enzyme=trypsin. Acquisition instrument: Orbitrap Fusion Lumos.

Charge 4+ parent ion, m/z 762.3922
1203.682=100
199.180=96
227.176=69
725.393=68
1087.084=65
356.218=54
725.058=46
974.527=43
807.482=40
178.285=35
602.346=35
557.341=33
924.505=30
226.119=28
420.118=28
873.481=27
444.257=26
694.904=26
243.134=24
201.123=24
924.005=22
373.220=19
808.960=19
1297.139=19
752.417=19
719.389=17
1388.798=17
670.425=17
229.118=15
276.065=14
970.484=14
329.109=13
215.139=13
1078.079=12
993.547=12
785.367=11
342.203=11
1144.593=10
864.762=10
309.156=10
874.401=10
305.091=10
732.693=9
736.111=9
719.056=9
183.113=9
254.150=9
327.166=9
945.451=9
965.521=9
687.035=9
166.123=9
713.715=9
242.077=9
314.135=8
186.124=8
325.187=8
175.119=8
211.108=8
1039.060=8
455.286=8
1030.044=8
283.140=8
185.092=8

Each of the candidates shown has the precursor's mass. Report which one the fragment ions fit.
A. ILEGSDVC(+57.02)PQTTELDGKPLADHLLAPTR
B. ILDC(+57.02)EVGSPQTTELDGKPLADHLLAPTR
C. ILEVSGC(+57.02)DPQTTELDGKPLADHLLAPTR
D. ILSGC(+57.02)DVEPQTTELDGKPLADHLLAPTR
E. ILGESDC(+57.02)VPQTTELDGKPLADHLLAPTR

C (ILEVSGC(+57.02)DPQTTELDGKPLADHLLAPTR). Series b and y, matched ions: 21 for A, 21 for B, 24 for C, 20 for D and 20 for E.

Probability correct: 99%
Annotation:
y11: 1203.682
a2: 199.180
b2: 227.176
y20³⁺+i: 725.393
y20²⁺: 1087.084
b3: 356.218
y20³⁺: 725.058
y18²⁺: 974.527
y7: 807.482
y11²⁺: 602.346
y5: 557.341
y17²⁺+i: 924.505
internal PQ: 226.119
internal SGC(+57.02)D: 420.118
y16²⁺: 873.481
y4: 444.257
y13²⁺: 694.904
internal LE: 243.134
internal EV-CO: 201.123
y17²⁺: 924.005
y3: 373.220
y15²⁺: 808.960
y14²⁺: 752.417
y13: 1388.798
y6: 670.425
internal EV: 229.118
internal C(+57.02)D: 276.065
internal LE-CO: 215.139
y20-H2O²⁺: 1078.079
y9: 993.547
internal LEV: 342.203
y21²⁺: 1144.593
y24³⁺: 864.762
internal PQT-H2O: 309.156
b8: 874.401
internal SGC(+57.02): 305.091
internal PQT: 327.166
y18-H2O²⁺: 965.521
internal GK: 186.124
y1: 175.119
internal EV-H2O: 211.108
b4: 455.286
y19-NH3²⁺: 1030.044